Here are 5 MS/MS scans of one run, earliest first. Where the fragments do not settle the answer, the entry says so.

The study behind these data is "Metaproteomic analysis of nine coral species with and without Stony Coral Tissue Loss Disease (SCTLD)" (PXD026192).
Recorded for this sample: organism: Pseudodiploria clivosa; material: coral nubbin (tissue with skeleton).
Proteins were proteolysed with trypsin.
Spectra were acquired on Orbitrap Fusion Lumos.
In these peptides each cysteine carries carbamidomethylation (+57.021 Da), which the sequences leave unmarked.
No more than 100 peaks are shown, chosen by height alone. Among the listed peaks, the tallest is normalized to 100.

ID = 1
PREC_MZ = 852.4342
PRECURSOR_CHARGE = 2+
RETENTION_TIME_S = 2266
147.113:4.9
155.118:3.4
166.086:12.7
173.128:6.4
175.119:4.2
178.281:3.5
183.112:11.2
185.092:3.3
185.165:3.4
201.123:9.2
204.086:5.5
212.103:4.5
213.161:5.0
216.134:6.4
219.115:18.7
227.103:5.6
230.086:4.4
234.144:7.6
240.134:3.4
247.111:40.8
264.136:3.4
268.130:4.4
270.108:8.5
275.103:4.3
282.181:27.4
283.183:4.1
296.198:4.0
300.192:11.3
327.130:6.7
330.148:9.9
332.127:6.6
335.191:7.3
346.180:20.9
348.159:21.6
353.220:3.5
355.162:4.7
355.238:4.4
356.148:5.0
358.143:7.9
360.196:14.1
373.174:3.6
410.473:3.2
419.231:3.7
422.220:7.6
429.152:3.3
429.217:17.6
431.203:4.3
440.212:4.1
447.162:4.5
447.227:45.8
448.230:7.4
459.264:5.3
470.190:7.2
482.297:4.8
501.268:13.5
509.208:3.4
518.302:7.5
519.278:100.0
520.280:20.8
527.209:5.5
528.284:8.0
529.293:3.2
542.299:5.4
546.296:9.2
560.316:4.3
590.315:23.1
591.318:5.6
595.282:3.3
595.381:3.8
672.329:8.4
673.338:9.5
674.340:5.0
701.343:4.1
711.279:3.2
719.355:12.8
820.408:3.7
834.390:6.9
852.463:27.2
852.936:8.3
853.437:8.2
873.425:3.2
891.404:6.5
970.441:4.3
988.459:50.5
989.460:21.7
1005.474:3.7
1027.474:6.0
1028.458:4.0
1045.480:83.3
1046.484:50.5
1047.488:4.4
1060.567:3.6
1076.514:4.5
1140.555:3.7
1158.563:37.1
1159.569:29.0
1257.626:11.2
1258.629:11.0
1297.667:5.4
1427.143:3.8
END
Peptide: unassigned

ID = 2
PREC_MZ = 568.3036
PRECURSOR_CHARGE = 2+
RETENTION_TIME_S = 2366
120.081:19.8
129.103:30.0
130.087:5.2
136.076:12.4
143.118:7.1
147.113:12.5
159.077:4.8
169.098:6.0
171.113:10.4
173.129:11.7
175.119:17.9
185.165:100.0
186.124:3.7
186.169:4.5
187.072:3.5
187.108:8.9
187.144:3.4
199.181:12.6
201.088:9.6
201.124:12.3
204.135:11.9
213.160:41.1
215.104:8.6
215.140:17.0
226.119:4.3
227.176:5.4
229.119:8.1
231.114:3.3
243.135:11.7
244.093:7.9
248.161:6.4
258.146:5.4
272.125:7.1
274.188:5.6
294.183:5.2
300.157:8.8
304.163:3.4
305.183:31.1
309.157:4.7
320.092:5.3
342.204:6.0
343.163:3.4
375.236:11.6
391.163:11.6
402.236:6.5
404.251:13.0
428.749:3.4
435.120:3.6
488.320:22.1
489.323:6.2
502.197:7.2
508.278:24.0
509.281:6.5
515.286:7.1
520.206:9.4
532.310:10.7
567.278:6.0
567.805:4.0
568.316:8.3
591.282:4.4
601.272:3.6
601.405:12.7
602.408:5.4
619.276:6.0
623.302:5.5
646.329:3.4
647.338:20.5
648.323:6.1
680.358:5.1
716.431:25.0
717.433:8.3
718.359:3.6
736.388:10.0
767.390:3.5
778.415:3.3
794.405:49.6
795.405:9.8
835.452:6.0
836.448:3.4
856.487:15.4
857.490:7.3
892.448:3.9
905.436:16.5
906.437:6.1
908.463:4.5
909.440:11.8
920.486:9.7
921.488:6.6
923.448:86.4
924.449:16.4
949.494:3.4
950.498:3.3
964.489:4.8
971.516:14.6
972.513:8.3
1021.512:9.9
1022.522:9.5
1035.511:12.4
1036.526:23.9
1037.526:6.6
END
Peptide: LGEVLDPYTK isolated at M+1
Certainty: high
Competing matches: -
Elemental formula: C52H83N11O17 | Order not fixed by the main ion series: P7-Y8
Fragment ions: 129.103 (y(1)-H2O); 508.278 (y(4)); 147.113 (y(1)); 136.076 (immonium Y); 171.113 (b(2)); 736.388 (y(6)); 1021.512 (y(9)); 1022.522 (y(9) M+1); 300.157 (b(3)); 143.118 (a(2)); 509.281 (y(4) M+1); 248.161 (y(2)); 835.452 (y(7)); 623.302 (y(5)); 130.087 (y(1)-NH3); 964.489 (y(8)); 567.805 (precursor^2); 836.448 (y(7) M+1)

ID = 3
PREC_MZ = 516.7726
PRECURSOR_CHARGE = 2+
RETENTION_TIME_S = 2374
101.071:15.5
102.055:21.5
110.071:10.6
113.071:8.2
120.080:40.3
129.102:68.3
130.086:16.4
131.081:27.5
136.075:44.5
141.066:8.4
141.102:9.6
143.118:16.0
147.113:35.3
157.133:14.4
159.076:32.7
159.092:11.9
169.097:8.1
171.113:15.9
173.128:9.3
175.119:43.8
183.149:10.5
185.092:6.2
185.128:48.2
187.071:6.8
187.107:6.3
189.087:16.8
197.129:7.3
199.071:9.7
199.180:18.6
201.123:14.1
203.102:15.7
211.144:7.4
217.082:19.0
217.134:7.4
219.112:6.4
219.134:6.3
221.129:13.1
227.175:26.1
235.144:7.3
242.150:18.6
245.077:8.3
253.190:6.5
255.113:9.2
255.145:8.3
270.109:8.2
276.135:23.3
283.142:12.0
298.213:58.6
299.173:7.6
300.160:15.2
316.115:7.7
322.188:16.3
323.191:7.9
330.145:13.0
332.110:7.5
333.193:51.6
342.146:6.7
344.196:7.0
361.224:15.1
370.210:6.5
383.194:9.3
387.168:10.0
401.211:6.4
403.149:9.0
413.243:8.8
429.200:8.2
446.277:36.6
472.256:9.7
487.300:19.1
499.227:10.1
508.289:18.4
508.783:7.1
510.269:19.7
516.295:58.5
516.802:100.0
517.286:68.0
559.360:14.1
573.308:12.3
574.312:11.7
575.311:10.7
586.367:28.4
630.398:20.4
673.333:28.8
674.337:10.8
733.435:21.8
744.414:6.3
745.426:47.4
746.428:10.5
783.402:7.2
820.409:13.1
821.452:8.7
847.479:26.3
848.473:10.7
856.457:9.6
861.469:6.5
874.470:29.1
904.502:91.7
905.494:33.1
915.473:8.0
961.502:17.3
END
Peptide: ASEN(deam)AILWK
Certainty: very high
Competing matches: -
Elemental formula: C47H73N11O15 | Error: +1.8 ppm | Order not fixed by the main ion series: none
Fragment ions: 129.102 (y(1)-H2O); 298.213 (AIL internal); 333.193 (y(2)); 745.426 (y(6)); 446.277 (y(3)); 147.113 (y(1)); 159.076 (b(2)); 874.470 (y(7)); 131.081 (a(2)); 102.055 (immonium E); 630.398 (y(5)); 961.502 (y(8)); 130.086 (y(1)-NH3); 559.360 (y(4)); 159.092 (immonium W); 746.428 (y(6) M+1); 856.457 (y(7)-H2O); 403.149 (b(4)); 413.243 (N(deam)AIL internal); 141.066 (b(2)-H2O); 270.109 (b(3)-H2O); 429.200 (EN(deam)AI internal); 316.115 (EN(deam)A internal); 332.110 (SEN(deam) internal)

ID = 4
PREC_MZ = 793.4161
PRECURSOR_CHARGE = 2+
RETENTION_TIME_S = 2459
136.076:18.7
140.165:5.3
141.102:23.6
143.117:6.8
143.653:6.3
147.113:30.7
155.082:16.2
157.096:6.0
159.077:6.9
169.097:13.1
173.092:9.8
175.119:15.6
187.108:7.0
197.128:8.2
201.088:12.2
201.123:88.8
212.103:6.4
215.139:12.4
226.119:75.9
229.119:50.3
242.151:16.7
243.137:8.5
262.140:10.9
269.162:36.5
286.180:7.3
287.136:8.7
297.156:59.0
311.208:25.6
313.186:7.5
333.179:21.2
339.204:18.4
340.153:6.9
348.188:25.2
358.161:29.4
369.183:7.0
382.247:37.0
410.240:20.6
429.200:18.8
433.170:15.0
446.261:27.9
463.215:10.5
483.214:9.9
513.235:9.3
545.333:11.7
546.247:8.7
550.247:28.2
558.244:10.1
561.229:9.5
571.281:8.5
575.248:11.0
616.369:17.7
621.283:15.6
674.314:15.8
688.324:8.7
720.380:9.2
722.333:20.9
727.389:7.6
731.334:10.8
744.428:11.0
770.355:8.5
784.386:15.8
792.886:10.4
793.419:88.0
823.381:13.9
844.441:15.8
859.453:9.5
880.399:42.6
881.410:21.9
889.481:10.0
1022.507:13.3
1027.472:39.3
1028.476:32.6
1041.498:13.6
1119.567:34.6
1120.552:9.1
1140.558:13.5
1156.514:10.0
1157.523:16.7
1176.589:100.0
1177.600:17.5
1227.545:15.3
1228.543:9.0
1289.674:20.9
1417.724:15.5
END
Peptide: APGAIGPYN(deam)QAVIADK
Certainty: very high
Competing matches: -
Elemental formula: C71H112N18O23 | Error: +1.8 ppm | Order not fixed by the main ion series: A1-P2
Fragment ions: 1176.589 (y(11)); 793.419 (precursor^2); 226.119 (b(3)); 297.156 (b(4)); 382.247 (a(5)); 269.162 (a(4)); 1119.567 (y(10)); 147.113 (y(1)); 446.261 (y(4)); 141.102 (a(2)); 333.179 (y(3)); 1289.674 (y(12)); 410.240 (b(5)); 136.076 (immonium Y); 339.204 (PGAI internal); 616.369 (y(6)); 1177.600 (y(11) M+1); 242.151 (GAI internal); 674.314 (PYN(deam)QAV internal); 1417.724 (y(14)); 433.170 (GPYN(deam) internal); 1041.498 (b(11)); 1140.558 (b(12)); 1022.507 (y(9)); 169.097 (b(2)); 545.333 (y(5)); 744.428 (y(7)); 575.248 (PYN(deam)QA internal); 262.140 (y(2)); 859.453 (y(8))

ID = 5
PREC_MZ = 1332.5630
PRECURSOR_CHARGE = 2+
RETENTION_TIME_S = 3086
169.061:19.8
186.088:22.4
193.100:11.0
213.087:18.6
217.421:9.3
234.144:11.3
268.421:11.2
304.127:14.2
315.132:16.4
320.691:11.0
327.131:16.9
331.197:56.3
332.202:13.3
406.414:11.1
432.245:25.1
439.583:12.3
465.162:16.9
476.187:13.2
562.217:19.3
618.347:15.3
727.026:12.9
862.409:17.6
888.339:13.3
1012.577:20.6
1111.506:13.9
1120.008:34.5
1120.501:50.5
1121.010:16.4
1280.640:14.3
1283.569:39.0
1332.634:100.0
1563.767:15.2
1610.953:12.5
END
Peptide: GQEGYDPDFDEESTMVEDSVTPSK isolated at M+2
Certainty: high
Competing matches: -
Elemental formula: C111H164N26O48S | Order not fixed by the main ion series: G1-Q2, G4-V16, E17-D18, S19-V20, S23-K24
Fragment ions: 331.197 (y(3)); 432.245 (y(4)); 186.088 (b(2)); 169.061 (b(2)-NH3); 862.409 (y(8)); 465.162 (EGYD internal); 315.132 (b(3)); 618.347 (y(6)); 332.202 (y(3) M+1); 234.144 (y(2))